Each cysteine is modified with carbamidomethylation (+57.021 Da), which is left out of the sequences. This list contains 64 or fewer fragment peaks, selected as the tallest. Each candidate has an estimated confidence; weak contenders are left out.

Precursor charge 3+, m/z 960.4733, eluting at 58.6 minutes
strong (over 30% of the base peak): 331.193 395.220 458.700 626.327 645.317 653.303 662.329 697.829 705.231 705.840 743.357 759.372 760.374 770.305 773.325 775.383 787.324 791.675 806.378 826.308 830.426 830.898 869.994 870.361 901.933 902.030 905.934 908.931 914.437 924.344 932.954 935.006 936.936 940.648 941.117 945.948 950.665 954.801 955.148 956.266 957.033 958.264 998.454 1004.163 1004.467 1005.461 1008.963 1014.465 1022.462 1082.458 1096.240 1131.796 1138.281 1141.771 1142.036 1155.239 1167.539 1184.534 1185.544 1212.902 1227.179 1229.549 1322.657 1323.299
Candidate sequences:
  VVVDVSQDDPEVQFTWYINNEQVR (prob. 60%)
Peak annotations: y10-NH3²⁺ (653.303), y6 (759.372), prec-NH3³⁺ (954.801), y19²⁺ (1184.534), y10 (1322.657)

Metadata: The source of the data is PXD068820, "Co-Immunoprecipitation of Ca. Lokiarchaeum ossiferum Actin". In terms of species, the sample is from Candidatus Lokiarchaeum ossiferum. Recorded for this sample: material: formaldehyde-crosslinked cell lysate; treatment: anti-Lokiactin antibody pull-down; extract: immunoprecipitation, on-bead digest. For digestion, trypsin was used. The instrument in this experiment was timsTOF HT.